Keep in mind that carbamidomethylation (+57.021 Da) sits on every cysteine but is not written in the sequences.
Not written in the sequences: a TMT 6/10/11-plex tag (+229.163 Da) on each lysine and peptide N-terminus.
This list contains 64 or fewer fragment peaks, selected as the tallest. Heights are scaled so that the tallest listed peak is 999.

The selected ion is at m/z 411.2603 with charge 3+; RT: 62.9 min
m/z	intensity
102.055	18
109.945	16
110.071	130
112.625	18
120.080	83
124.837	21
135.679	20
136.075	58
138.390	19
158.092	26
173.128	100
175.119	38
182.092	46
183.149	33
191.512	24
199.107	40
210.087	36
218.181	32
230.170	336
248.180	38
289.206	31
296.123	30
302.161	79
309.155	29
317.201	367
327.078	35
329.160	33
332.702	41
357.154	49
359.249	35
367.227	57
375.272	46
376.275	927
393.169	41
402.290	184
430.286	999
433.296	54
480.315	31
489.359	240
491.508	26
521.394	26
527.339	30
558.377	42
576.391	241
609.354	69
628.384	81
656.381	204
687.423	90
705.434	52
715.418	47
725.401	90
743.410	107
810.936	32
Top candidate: SLPESLK, probability 98%
Modified residues: only the fixed ones | Formula: C50[13C]8H100N10[15N]2O16 | Theoretical neutral mass: 1230.7589 Da | Backbone bonds with an ion: 6 of 6 | Neutral mass: 1230.759 Da | Residues the ladder does not order: none
Explained peaks: b2 (430.286), y1 (376.275), b1 (317.201), cleaved tag (230.170), y3 (576.391), y2 (489.359), b4 (656.381), a2 (402.290), b5 (743.410), y4-H2O (687.423), b5-H2O (725.401), a4 (628.384), y4 (705.434), a5 (715.418), y3-H2O (558.377), y1-NH3 (359.249), a1 (289.206), b3 (527.339), imm. E (102.055)

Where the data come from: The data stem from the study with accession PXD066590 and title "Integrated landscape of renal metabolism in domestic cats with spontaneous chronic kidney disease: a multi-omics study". Sample: Felis catus. The protein sample was treated with trypsin for digestion. MS/MS acquired on Orbitrap Fusion Lumos.